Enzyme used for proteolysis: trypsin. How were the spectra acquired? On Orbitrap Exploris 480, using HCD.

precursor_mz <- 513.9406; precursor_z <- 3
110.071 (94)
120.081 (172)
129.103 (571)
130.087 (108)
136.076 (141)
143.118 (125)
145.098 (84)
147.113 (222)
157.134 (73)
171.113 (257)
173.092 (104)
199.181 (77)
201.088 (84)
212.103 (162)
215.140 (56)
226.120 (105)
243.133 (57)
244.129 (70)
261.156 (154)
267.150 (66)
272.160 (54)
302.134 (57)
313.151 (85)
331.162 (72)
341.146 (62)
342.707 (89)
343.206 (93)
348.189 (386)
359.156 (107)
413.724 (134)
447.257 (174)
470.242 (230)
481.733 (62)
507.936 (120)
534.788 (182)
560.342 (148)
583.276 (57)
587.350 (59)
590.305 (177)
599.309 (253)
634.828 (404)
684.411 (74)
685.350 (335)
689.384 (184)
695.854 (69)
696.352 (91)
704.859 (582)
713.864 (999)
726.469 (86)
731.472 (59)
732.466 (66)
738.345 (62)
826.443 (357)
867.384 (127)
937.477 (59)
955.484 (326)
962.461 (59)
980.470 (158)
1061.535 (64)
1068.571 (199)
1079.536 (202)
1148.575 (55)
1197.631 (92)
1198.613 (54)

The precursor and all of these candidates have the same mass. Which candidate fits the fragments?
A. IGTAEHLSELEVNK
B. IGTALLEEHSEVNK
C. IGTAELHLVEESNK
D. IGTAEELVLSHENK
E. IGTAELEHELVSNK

IGTAELEHELVSNK, choice E. Matched b and y ions per candidate: 11 for A, 9 for B, 13 for C, 13 for D and 18 for E.

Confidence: 0.99
Peak identities: 110.071 -> H immonium; 129.103 -> y1-H2O; 130.087 -> y1-NH3; 143.118 -> a2; 145.098 -> internal TA-CO; 147.113 -> y1; 171.113 -> b2; 173.092 -> internal TA; 201.088 -> internal AE; 215.140 -> internal EL-CO; 243.133 -> internal EL; 244.129 -> y2-NH3; 261.156 -> y2; 272.160 -> b3; 302.134 -> internal TAE; 331.162 -> y3-NH3; 348.189 -> y3; 359.156 -> internal GTAE; 413.724 -> y7²⁺; 447.257 -> y4; 481.733 -> b9-H2O²⁺; 507.936 -> precursor-H2O³⁺; 534.788 -> y9²⁺; 560.342 -> y5; 590.305 -> y10-H2O²⁺; 599.309 -> y10²⁺; 634.828 -> y11²⁺; 685.350 -> y12²⁺; 689.384 -> y6; 696.352 -> b7-H2O; 704.859 -> y13-H2O²⁺; 713.864 -> y13²⁺; 826.443 -> y7; 937.477 -> y8-H2O; 955.484 -> y8; 962.461 -> b9-H2O; 980.470 -> b9; 1068.571 -> y9